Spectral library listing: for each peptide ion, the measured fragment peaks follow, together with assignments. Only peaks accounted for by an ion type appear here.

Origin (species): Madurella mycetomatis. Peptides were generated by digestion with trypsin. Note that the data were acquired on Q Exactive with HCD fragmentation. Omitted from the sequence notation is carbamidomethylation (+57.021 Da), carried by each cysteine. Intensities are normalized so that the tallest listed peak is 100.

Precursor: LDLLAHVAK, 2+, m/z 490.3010
[147.113,24.21] "y1"
[201.123,96.48] "a2"
[218.152,16.89] "y2"
[229.118,86.91] "b2"
[308.171,77.78] "internal-AHV"
[317.217,42.24] "y3"
[322.187,100.00] "internal-LAH"
[342.203,26.05] "b3"
[379.210,24.60] "internal-AHVA"
[435.271,27.73] "internal-LLAH"
[454.280,39.45] "y4"
[525.310,57.62] "y5"
[638.398,46.66] "y6"
[751.485,28.25] "y7"
[866.506,26.56] "y8"
Reliability: 99%

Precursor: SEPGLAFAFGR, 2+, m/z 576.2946
[143.118,4.49] "internal-GL-CO"
[155.081,83.69] "internal-PG"
[157.133,5.47] "internal-LA-CO"
[158.092,5.40] "y1-NH3"
[171.112,6.43] "internal-GL"
[175.119,15.71] "y1"
[185.128,9.95] "internal-LA"
[189.087,29.98] "a2"
[191.118,8.55] "internal-AF-CO"
[215.114,6.39] "y2-NH3"
[217.082,15.03] "b2"
[219.113,15.61] "internal-AF"
[232.140,5.25] "y2"
[242.150,7.72] "internal-GLA"
[268.166,40.43] "internal-PGL"
[284.124,5.12] "internal-EPG"
[290.150,8.88] "internal-AFA"
[339.203,15.03] "internal-PGLA"
[362.181,9.94] "y3-NH3"
[379.209,10.96] "y3"
[450.244,24.55] "y4"
[468.254,6.73] "y9 2+"
[557.306,5.04] "internal-PGLAFA"
[580.289,5.64] "y5-NH3"
[597.314,63.04] "y5"
[668.351,75.59] "y6"
[781.432,30.25] "y7"
[838.456,100.00] "y8"
[935.507,63.72] "y9"
Reliability: 99%